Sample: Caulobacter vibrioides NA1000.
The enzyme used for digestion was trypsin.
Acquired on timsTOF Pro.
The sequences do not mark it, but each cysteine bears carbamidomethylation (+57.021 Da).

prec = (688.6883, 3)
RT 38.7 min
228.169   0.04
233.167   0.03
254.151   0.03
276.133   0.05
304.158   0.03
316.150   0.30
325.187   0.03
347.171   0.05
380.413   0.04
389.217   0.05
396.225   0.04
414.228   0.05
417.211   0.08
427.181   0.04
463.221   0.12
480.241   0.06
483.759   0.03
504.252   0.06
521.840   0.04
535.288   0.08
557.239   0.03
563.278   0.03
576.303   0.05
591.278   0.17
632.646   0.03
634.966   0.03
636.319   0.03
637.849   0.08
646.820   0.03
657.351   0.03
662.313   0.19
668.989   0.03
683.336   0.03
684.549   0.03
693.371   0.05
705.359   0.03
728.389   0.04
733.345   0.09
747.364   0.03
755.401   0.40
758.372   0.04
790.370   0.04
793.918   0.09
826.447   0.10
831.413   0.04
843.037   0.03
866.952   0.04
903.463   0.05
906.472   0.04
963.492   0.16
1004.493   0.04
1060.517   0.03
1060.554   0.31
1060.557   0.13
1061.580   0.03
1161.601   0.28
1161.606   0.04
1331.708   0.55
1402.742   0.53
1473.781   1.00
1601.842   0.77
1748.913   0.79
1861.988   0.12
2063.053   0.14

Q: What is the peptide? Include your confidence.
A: SDLFQAAGLTPHAPSPLADR, 0.99

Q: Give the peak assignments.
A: internal FQ 276.133, b3 316.150, internal FQA 347.171, internal LFQ 389.217, b4 463.221, b5 591.278, y12++ 637.849, b13-NH3++ 646.820, y13-H2O++ 657.351, b6 662.313, y14-NH3++ 693.371, a7 705.359, y15-H2O++ 728.389, b7 733.345, b15++ 747.364, y7 755.401, b8 790.370, y8 826.447, b9 903.463, y9 963.492, b10 1004.493, y10 1060.554, y11 1161.601, y13 1331.708, y14 1402.742, y15 1473.781, y16 1601.842, y17 1748.913, y18 1861.988

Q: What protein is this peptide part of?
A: Replication-associated recombination protein A (CCNA_01342, A0A0H3C719), residues 2 to 21.

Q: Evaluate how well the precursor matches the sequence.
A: A theoretical m/z of 688.6885 puts the error at -0.3 ppm.